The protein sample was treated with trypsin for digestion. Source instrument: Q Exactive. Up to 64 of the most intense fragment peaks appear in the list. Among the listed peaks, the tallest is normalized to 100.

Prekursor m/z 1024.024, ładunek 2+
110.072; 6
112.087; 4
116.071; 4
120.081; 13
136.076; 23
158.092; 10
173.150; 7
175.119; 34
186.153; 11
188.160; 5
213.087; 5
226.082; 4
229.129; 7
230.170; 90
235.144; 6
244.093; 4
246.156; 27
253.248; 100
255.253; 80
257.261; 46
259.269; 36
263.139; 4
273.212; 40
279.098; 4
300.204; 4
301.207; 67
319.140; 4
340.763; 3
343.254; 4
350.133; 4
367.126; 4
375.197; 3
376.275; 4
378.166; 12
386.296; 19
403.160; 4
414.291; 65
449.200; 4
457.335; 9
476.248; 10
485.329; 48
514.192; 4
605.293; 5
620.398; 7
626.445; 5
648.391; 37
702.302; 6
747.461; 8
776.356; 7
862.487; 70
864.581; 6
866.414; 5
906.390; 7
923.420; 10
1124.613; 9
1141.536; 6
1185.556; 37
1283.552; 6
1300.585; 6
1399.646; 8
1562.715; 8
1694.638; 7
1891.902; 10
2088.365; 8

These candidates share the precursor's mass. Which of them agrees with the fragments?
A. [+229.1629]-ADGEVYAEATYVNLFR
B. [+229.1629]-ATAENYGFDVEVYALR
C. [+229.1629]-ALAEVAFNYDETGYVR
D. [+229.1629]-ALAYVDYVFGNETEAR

(D)

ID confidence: 99%
Fragment assignments: y1 at 175.119, y2 at 246.156, y3 at 375.197, y4 at 476.248, y5 at 605.293, y7 at 776.356, y8 at 923.420, y10 at 1185.556, y11 at 1300.585, y12 at 1399.646, y13 at 1562.715, b1 at 301.207, b2 at 414.291, b3 at 485.329, b4 at 648.391, b5 at 747.461, b6 at 862.487, b8 at 1124.613, y1-NH3 at 158.092, y2-NH3 at 229.129, y6-NH3 at 702.302, y8-NH3 at 906.390, y11-NH3 at 1283.552, a1 at 273.212, a2 at 386.296, a3 at 457.335, a4 at 620.398, internal-NE-H2O at 226.082, internal-YV-CO at 235.144, internal-NE at 244.093, internal-YV at 263.139, internal-DY at 279.098, internal-FGN at 319.140, internal-YVD at 378.166, internal-AYVD at 449.200, R-NH3 immonium at 112.087, F immonium at 120.081, Y immonium at 136.076, whole tag at 230.170